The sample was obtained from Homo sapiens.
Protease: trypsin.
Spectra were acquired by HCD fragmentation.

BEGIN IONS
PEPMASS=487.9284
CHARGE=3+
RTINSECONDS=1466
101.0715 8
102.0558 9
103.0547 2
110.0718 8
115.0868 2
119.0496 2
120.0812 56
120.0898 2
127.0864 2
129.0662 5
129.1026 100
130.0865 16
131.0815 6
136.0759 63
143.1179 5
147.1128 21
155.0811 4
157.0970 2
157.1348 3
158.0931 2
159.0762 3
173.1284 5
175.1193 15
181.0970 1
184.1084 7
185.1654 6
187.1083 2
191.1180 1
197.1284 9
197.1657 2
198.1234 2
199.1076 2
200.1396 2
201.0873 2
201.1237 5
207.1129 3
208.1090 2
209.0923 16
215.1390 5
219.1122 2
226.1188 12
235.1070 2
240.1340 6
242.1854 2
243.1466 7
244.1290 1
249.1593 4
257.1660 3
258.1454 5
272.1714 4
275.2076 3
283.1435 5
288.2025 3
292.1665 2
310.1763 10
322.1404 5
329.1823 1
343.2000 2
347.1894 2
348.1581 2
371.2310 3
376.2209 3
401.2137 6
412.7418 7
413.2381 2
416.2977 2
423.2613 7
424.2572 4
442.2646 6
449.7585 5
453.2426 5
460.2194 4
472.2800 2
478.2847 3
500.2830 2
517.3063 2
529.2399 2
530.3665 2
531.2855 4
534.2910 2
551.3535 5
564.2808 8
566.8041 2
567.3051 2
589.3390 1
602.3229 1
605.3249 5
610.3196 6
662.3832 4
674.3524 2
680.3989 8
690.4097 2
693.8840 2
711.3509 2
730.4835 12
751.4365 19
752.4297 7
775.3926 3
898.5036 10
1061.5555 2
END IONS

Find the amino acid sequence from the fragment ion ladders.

With a charge of 3+, the precursor at m/z 487.9284 amounts to 1460.763 Da as a neutral molecule.

The y series is read from the C-terminus and starts from water plus a proton (19.018):
y1 147.1128: +128.0950 = K
y2 310.1763: +163.0635 = Y
y3 423.2613: +113.0850 = L/I
y4 551.3535: +128.0922 = K
y5 680.3989: +129.0454 = E
y6 751.4365: +71.0376 = A
y7 898.5036: +147.0671 = F
y8 1061.5555: +163.0519 = Y
MH+ - last y ion: 400.22 = a gap, left open

b fragments, read from the N-terminus, starting with one proton (1.007):
b2 243.1466: +242.1393 = a gap that may be E + L/I, or K + N (this step gives no order)
b4 401.2137: +158.0671 = a gap that may be A + S, or G + T (this step gives no order)
b5 564.2808: +163.0671 = Y
b6 711.3509: +147.0701 = F

Sequence with mass gaps: [242.1393 Da][158.0671 Da]YFAEKLYK. L = Leu or Ile.

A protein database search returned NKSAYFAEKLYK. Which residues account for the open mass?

242.1393 = NK (calculated 242.138)
158.0671 = SA (calculated 158.069)
The peptide's calculated mass is 1460.766 Da.

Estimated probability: 0.99
Peak annotations:
ion	m/z
immonium E	102.0558
immonium F	120.0812
y1-H2O	129.1026
y1-NH3	130.0865
int(SA-CO)	131.0815
immonium Y	136.0759
y1	147.1128
int(SA)	159.0762
int(FA-CO)	191.1180
int(AE)	201.0873
int(AY-CO)	207.1129
int(FA)	219.1122
b2-NH3	226.1188
int(AY)	235.1070
int(EK-H2O)	240.1340
int(KL)	242.1854
b2	243.1466
int(EK)	258.1454
y2-H2O	292.1665
y2	310.1763
int(SAY)	322.1404
int(AEK)	329.1823
int(FAE)	348.1581
int(EKL)	371.2310
y6²⁺	376.2209
b4	401.2137
y3	423.2613
int(AEKL)	442.2646
y7²⁺	449.7585
y8²⁺	531.2855
int(EKLY)	534.2910
y4	551.3535
b5	564.2808
y9²⁺	566.8041
y9²⁺ iso1	567.3051
y10²⁺	610.3196
y5-H2O	662.3832
y5	680.3989
b6	711.3509
y6	751.4365
y7	898.5036
y8	1061.5555